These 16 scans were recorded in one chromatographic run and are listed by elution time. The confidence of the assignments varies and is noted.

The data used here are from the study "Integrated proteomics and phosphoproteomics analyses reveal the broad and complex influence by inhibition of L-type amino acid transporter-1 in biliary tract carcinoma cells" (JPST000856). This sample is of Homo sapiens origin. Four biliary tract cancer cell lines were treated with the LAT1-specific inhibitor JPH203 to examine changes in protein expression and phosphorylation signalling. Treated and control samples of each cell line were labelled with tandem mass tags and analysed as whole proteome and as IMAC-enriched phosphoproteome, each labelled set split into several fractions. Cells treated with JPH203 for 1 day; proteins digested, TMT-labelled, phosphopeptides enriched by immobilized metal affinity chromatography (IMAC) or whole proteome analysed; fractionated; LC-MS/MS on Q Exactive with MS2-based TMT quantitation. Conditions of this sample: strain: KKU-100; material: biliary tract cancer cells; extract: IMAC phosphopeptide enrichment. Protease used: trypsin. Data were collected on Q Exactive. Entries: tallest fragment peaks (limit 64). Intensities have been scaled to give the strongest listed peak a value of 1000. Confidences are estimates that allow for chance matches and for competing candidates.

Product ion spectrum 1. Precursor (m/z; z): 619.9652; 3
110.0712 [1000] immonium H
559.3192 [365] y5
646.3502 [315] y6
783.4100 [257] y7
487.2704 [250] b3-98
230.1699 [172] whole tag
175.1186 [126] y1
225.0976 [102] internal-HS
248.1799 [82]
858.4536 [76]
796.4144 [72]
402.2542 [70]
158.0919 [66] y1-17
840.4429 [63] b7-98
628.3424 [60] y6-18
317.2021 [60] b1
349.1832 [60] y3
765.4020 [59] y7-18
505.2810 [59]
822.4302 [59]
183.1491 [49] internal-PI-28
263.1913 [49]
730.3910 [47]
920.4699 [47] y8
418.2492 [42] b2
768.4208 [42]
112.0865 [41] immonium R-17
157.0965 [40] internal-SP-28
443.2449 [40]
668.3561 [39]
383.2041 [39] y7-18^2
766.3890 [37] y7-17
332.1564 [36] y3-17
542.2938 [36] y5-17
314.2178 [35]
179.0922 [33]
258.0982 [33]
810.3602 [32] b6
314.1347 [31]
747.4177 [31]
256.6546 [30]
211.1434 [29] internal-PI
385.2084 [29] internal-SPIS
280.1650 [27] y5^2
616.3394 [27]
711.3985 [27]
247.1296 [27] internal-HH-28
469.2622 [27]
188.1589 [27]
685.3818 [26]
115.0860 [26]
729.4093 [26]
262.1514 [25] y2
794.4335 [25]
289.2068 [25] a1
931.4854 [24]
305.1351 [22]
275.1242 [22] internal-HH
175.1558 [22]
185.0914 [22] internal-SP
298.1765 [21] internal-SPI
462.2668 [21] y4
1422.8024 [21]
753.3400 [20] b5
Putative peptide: [TMT6plex]-STS[Phospho]PAGQHHSPISSR
Confidence in the match: 0.98

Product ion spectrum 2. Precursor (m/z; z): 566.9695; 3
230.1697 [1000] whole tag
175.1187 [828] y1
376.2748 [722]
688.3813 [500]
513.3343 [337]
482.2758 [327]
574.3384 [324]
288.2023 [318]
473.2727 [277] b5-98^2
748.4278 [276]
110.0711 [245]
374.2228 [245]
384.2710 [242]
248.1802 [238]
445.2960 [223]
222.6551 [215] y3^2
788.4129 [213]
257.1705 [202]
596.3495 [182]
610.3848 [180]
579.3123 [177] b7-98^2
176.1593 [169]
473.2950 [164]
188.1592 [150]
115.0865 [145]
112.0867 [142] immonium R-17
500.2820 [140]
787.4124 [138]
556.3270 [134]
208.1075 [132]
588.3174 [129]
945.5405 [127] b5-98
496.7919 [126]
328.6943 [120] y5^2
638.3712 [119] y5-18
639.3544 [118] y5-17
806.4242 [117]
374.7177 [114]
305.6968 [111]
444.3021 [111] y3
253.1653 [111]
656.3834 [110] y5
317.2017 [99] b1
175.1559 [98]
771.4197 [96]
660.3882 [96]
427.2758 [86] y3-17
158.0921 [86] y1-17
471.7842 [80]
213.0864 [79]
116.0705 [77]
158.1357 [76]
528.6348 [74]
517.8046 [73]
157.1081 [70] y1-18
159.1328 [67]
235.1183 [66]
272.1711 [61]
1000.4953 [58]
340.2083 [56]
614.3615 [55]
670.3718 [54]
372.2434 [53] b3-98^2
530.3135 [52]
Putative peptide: [TMT6plex]-SK[TMT6plex]S[Phospho]SDPDLRR
Confidence in the match: 0.70
Other candidates: [TMT6plex]-SK[TMT6plex]SS[Phospho]DPDLRR 0.20; [TMT6plex]-S[Phospho]K[TMT6plex]SSDPDLRR 0.05
Positional isomers that this scan does not fully resolve.

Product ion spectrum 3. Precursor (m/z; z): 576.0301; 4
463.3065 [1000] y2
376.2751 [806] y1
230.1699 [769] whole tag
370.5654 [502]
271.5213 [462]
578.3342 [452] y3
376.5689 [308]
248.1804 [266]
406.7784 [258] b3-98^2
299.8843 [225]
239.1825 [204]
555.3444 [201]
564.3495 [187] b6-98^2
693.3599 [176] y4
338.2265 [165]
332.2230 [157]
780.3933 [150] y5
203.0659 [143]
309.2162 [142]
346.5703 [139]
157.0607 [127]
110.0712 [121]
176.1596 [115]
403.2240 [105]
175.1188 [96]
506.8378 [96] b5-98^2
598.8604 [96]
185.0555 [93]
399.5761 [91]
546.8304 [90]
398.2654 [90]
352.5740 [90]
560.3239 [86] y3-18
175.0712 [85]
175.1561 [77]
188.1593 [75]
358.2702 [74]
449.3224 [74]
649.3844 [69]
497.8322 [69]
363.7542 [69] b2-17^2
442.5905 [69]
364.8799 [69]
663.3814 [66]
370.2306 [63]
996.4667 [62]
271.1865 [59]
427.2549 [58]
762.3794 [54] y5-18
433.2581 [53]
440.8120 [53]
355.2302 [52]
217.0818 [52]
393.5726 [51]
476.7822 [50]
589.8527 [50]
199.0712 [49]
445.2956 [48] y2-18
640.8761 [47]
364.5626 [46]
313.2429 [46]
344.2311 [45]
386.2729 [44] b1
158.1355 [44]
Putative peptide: [TMT6plex]-RK[TMT6plex]S[Phospho]LSDS[Phospho]ESDDSK[TMT6plex]
Confidence in the match: 0.75
Other candidates: [TMT6plex]-RK[TMT6plex]S[Phospho]LSDSES[Phospho]DDSK[TMT6plex] 0.15; [TMT6plex]-RK[TMT6plex]SLS[Phospho]DS[Phospho]ESDDSK[TMT6plex] 0.05
Positional isomers that this scan does not fully resolve.

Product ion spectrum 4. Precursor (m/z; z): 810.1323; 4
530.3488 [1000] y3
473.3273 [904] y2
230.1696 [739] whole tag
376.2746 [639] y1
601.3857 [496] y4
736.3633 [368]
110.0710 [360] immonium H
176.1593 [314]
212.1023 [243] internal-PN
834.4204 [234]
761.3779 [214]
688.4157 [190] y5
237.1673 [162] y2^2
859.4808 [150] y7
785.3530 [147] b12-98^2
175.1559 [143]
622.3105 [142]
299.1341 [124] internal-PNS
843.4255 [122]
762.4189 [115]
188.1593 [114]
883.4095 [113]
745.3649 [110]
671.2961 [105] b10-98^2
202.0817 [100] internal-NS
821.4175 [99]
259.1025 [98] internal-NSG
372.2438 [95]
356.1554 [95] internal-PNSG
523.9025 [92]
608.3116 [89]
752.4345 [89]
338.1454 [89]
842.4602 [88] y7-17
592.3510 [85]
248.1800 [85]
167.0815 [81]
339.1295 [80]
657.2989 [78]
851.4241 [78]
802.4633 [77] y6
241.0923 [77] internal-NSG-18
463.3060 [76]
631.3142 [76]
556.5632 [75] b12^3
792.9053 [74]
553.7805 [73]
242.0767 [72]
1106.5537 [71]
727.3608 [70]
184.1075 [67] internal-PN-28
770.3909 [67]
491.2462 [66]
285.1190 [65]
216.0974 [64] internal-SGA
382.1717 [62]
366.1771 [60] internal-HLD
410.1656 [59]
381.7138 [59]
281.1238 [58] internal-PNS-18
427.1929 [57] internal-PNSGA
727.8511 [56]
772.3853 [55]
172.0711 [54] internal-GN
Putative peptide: [TMT6plex]-S[Phospho]RSHT[Phospho]SEGAHLDITPNSGAAGNSAGPK[TMT6plex]
Confidence in the match: 0.15
Other candidates: [TMT6plex]-SRSHT[Phospho]S[Phospho]EGAHLDITPNSGAAGNSAGPK[TMT6plex] 0.15; [TMT6plex]-S[Phospho]RSHTS[Phospho]EGAHLDITPNSGAAGNSAGPK[TMT6plex] 0.15; [TMT6plex]-SRS[Phospho]HTS[Phospho]EGAHLDITPNSGAAGNSAGPK[TMT6plex] 0.10; something unlisted 0.45
Positional isomers that this scan does not fully resolve.

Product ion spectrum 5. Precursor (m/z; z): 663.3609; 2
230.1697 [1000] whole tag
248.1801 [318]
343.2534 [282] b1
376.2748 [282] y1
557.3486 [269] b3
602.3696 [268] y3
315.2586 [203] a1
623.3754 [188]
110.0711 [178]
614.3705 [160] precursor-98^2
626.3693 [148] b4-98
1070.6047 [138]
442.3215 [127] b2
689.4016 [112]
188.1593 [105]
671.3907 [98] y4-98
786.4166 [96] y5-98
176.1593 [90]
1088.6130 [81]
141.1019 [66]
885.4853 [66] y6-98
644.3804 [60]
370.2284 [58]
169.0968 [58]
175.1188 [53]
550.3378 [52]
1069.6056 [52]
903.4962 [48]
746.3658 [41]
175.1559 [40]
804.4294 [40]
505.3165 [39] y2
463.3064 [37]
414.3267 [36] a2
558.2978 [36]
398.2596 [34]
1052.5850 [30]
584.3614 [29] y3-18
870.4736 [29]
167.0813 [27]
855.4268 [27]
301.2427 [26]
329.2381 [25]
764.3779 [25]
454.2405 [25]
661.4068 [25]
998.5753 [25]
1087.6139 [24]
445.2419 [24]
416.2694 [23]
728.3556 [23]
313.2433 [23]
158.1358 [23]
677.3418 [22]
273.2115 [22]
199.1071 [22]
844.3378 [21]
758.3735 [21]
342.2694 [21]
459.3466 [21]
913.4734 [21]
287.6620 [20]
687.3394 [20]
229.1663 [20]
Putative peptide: [TMT6plex]-IVDS[Phospho]PEK[TMT6plex]
Confidence in the match: 0.99

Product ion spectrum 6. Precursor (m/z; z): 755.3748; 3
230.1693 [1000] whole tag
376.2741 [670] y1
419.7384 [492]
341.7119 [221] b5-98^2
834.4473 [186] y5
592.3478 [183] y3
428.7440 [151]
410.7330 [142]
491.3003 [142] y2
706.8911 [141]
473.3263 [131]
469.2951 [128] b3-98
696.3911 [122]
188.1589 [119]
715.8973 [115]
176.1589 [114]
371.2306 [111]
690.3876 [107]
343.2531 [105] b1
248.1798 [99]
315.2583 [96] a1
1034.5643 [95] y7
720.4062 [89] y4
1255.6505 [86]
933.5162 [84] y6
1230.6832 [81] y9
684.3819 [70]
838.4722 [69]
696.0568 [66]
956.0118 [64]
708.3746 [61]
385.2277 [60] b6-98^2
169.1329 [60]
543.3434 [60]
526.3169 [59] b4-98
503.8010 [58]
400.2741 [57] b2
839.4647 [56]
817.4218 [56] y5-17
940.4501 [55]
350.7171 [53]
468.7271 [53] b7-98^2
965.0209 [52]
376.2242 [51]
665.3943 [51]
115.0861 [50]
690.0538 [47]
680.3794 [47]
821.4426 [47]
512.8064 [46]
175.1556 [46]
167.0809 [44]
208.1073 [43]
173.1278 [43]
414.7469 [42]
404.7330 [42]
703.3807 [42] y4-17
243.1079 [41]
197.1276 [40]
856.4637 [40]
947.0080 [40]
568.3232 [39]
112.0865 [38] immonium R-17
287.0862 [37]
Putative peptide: [TMT6plex]-IGS[Phospho]GRSS[Phospho]PVTVNQTDK[TMT6plex]
Confidence in the match: 0.90

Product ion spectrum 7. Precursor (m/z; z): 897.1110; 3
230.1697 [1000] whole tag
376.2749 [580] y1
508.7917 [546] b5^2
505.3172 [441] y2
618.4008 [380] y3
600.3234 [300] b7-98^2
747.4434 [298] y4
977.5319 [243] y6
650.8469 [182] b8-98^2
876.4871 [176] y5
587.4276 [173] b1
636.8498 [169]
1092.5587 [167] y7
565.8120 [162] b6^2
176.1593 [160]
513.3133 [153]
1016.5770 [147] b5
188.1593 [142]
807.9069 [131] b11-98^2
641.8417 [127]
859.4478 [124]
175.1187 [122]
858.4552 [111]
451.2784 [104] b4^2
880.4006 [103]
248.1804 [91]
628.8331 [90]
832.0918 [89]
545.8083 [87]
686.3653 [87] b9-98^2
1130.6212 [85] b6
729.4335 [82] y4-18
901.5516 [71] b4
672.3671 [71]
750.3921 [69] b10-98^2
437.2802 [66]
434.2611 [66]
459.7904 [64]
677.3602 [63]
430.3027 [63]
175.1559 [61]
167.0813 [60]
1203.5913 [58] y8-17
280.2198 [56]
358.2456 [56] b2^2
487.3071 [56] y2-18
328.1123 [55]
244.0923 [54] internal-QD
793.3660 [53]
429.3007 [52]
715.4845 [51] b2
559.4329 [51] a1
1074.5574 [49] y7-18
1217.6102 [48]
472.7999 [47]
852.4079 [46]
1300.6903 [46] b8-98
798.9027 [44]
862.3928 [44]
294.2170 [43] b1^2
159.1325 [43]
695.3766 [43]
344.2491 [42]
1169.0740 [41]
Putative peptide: [TMT6plex]-K[TMT6plex]QGEDNS[Phospho]TAQDTEELEK[TMT6plex]
Confidence in the match: 0.95

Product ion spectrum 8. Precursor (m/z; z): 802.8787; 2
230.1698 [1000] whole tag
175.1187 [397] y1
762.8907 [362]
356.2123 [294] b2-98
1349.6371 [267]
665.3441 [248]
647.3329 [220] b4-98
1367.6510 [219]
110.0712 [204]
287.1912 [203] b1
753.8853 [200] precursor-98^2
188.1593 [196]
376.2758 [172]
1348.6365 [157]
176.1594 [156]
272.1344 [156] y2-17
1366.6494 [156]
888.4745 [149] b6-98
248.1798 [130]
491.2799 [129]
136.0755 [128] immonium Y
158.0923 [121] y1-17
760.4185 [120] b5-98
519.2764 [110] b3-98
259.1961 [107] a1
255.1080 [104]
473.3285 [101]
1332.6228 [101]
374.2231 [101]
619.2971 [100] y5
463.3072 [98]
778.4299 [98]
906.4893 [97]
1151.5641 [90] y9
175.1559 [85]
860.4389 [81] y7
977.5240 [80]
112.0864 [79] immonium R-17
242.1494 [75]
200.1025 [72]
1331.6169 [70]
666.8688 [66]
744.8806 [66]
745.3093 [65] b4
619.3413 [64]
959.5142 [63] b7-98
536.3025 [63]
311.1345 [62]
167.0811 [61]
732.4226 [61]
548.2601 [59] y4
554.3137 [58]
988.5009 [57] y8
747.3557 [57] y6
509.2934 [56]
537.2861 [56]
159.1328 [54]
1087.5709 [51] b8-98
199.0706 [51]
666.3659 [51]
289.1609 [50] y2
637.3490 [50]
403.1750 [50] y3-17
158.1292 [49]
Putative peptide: [TMT6plex]-GS[Phospho]YQLQAQMNR
Confidence in the match: 0.99

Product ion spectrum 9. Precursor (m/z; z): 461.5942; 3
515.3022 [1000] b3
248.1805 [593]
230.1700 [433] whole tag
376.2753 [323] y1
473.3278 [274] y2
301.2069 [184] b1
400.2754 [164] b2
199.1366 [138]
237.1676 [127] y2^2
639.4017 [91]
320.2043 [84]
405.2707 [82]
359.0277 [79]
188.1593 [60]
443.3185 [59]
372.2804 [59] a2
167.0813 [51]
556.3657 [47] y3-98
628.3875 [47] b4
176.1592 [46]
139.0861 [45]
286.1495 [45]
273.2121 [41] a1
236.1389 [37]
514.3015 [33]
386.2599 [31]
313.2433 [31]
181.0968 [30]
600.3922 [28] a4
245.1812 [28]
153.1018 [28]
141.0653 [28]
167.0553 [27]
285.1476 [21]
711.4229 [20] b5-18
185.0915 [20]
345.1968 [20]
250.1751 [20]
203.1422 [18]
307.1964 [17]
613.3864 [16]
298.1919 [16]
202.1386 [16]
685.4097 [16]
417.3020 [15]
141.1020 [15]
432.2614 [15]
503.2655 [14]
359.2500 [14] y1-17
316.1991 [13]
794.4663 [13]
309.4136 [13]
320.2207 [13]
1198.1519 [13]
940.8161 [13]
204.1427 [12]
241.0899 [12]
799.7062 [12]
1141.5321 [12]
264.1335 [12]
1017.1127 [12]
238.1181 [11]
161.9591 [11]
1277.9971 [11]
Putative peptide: [TMT6plex]-AVDITT[Phospho]PK[TMT6plex]
Confidence in the match: 0.75
Other candidates: [TMT6plex]-AVDIT[Phospho]TPK[TMT6plex] 0.20
Positional isomers that this scan does not fully resolve.

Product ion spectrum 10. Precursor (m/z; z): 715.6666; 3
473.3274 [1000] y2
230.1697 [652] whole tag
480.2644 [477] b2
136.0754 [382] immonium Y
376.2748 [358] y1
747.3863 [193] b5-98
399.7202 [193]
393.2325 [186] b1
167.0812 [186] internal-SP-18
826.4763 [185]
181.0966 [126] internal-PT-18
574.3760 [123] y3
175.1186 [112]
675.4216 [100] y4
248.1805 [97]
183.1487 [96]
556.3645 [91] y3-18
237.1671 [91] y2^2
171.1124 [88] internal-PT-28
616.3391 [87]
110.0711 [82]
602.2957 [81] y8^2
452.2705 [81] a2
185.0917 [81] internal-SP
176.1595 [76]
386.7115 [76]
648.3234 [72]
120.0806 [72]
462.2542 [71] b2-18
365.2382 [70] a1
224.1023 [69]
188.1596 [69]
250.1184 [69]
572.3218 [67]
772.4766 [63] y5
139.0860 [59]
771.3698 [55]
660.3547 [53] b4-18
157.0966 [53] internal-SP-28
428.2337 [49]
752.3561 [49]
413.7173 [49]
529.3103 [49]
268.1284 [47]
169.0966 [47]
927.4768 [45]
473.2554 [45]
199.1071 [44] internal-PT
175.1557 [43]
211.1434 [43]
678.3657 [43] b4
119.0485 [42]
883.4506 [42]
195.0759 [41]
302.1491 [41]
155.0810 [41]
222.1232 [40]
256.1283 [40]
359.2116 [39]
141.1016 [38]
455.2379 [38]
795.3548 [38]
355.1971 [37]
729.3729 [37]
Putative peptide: [TMT6plex]-YSPTS[Phospho]PTYS[Phospho]PTTPK[TMT6plex]
Confidence in the match: 0.70
Other candidates: [TMT6plex]-YSPTS[Phospho]PT[Phospho]YSPTTPK[TMT6plex] 0.05; something unlisted 0.25
Positional isomers that this scan does not fully resolve.

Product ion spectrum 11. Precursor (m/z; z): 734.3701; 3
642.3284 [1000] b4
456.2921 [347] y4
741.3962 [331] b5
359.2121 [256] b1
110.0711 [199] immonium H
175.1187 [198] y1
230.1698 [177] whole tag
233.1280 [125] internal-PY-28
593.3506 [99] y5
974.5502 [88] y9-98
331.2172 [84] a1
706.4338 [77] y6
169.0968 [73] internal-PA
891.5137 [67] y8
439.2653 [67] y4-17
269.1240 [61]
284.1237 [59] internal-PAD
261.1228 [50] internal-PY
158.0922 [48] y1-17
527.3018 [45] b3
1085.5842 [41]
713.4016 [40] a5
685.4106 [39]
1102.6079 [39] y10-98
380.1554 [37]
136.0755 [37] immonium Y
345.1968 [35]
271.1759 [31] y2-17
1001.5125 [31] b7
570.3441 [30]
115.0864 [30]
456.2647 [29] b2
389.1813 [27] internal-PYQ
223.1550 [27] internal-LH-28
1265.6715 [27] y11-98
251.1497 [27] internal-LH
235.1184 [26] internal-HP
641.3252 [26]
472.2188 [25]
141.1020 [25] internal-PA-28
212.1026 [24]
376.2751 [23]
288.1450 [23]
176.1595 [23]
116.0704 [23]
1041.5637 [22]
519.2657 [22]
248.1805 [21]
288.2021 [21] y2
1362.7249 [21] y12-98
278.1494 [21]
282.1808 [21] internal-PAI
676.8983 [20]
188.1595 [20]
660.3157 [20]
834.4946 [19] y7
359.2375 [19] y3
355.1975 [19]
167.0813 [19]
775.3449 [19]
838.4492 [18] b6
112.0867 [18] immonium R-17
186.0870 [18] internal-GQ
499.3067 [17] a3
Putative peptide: [TMT6plex]-EPADVPYQT[Phospho]GQLHPAIR
Confidence in the match: 0.99

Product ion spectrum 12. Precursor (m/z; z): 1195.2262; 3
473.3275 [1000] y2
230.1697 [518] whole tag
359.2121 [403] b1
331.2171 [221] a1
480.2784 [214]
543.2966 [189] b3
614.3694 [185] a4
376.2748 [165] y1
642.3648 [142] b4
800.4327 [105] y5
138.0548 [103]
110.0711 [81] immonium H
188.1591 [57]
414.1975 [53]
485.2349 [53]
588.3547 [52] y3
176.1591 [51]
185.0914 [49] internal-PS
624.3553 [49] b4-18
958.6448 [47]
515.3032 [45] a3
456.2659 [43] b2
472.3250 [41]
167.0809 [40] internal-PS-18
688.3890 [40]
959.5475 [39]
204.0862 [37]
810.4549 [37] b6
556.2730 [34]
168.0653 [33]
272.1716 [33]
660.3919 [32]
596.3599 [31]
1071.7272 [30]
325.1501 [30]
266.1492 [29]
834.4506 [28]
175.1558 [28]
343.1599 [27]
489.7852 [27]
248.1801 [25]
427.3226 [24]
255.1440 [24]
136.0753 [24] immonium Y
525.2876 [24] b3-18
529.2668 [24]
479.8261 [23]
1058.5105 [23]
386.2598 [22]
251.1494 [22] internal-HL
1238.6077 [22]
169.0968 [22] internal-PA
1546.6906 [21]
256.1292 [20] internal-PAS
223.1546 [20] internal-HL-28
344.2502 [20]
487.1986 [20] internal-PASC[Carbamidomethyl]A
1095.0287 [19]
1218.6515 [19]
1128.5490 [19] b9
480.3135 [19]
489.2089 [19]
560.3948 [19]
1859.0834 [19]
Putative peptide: [TMT6plex]-EPSVPASC[Carbamidomethyl]AVSATYERS[Phospho]PS[Phospho]PAHLPDDPK[TMT6plex]
Confidence in the match: 0.30
Other candidates: [TMT6plex]-EPSVPASC[Carbamidomethyl]AVS[Phospho]ATYERS[Phospho]PSPAHLPDDPK[TMT6plex] 0.15; [TMT6plex]-EPSVPASC[Carbamidomethyl]AVS[Phospho]ATYERSPS[Phospho]PAHLPDDPK[TMT6plex] 0.10; [TMT6plex]-EPSVPASC[Carbamidomethyl]AVSATY[Phospho]ERS[Phospho]PSPAHLPDDPK[TMT6plex] 0.05; something unlisted 0.40
Positional isomers that this scan does not fully resolve.

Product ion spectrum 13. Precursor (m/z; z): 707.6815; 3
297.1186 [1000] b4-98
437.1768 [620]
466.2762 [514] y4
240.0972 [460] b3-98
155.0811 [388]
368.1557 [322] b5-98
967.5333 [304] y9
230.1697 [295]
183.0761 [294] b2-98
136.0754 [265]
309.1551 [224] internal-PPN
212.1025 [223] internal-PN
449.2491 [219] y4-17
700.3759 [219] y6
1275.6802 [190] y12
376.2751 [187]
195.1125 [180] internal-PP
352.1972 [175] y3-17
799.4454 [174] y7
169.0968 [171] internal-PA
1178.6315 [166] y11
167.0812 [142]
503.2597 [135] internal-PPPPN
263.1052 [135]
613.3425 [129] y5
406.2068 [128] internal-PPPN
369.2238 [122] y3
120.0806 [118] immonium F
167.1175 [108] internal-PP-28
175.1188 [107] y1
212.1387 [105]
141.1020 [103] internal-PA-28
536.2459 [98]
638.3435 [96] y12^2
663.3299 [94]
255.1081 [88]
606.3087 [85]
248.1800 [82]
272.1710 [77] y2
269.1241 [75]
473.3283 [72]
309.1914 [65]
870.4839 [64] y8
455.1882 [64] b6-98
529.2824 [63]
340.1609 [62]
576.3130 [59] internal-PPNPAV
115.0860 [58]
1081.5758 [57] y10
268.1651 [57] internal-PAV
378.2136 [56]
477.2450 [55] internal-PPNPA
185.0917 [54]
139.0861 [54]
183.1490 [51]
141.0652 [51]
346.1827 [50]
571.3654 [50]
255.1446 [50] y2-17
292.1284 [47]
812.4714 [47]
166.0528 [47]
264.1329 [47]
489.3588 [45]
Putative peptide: [Acetyl]-S[Phospho]AGGASVPPPPNPAVSFPPPR
Confidence in the match: 0.90

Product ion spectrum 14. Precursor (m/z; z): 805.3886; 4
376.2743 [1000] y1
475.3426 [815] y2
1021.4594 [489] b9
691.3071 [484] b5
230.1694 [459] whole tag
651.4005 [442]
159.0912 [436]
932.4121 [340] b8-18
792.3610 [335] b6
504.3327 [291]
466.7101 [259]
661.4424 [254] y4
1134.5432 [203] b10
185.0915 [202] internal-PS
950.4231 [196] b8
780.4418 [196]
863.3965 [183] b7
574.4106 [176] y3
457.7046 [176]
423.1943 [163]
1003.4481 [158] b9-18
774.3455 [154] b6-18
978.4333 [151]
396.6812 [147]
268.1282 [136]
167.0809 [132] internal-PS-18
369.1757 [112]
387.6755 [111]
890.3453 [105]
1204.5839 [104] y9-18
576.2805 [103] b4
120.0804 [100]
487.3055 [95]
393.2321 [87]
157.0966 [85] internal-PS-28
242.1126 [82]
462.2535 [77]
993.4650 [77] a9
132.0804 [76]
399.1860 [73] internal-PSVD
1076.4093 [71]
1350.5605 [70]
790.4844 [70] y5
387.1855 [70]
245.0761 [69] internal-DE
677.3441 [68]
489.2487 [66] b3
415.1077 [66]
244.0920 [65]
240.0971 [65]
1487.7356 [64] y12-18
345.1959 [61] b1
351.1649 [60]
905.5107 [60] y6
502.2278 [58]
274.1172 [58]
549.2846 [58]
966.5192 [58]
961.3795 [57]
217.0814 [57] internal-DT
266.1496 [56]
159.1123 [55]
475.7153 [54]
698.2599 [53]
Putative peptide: [TMT6plex]-DSGSDTASAIIPSTT[Phospho]PSVDSDDESVVK[TMT6plex]
Confidence in the match: 0.35
Other candidates: [TMT6plex]-DSGSDTASAIIPSTTPSVDS[Phospho]DDESVVK[TMT6plex] 0.30; [TMT6plex]-DSGSDTASAIIPSTTPS[Phospho]VDSDDESVVK[TMT6plex] 0.15; [TMT6plex]-DSGSDTASAIIPS[Phospho]TTPSVDSDDESVVK[TMT6plex] 0.10
Positional isomers that this scan does not fully resolve.

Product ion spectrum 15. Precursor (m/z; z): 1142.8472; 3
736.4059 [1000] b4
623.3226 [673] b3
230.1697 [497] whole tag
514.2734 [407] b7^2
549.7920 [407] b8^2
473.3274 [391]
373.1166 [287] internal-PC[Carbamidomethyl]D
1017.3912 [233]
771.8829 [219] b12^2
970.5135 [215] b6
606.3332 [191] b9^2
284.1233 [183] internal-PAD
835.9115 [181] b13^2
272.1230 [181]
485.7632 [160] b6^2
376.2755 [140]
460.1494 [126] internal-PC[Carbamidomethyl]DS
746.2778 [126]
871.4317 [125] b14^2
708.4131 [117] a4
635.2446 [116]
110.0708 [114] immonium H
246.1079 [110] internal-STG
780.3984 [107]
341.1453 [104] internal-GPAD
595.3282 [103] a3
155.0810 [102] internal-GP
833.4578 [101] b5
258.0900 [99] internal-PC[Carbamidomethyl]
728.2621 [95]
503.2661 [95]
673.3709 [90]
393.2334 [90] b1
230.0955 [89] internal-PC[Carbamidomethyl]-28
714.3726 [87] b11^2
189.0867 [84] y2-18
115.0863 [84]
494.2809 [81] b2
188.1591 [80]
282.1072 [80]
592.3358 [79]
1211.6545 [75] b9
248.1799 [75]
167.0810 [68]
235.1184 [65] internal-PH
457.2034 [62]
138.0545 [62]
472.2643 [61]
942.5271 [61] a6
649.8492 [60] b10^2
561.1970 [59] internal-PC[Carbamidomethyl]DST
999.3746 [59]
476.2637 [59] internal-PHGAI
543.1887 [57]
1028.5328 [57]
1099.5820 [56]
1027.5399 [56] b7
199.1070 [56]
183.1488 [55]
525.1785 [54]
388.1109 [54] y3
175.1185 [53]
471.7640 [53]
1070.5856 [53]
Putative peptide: [TMT6plex]-YTELPHGAISEDQAVGPADIPC[Carbamidomethyl]DSTGQT[Phospho]ST
Confidence in the match: 0.30
Other candidates: [TMT6plex]-YTELPHGAISEDQAVGPADIPC[Carbamidomethyl]DSTGQTS[Phospho]T 0.25; [TMT6plex]-YTELPHGAISEDQAVGPADIPC[Carbamidomethyl]DS[Phospho]TGQTST 0.20; [TMT6plex]-YTELPHGAISEDQAVGPADIPC[Carbamidomethyl]DST[Phospho]GQTST 0.15
Positional isomers that this scan does not fully resolve.

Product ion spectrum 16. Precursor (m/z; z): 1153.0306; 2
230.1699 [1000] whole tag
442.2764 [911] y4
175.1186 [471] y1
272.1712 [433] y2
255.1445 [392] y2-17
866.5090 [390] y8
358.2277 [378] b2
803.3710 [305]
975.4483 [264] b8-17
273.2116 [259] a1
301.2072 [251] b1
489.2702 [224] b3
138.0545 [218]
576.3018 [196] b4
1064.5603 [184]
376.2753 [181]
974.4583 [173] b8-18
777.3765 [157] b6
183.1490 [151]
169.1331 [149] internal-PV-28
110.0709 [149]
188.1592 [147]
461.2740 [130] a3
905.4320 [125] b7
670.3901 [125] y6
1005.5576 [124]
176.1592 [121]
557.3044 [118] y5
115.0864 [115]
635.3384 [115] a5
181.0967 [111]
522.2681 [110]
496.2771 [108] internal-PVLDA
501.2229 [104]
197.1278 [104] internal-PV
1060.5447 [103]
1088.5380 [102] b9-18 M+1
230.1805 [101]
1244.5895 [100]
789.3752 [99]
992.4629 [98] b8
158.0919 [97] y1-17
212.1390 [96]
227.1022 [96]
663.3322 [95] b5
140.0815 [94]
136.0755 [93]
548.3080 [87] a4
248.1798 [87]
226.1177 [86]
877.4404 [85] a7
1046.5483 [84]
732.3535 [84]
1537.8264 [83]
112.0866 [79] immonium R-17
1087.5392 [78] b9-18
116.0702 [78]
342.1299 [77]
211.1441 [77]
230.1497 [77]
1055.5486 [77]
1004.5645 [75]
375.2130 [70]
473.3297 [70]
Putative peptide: [TMT6plex]-AGMSSNQSIS[Phospho]S[Phospho]PVLDAVPR
Confidence in the match: 0.90
Other candidates: [TMT6plex]-AGMSSNQS[Phospho]ISS[Phospho]PVLDAVPR 0.05
Positional isomers that this scan does not fully resolve.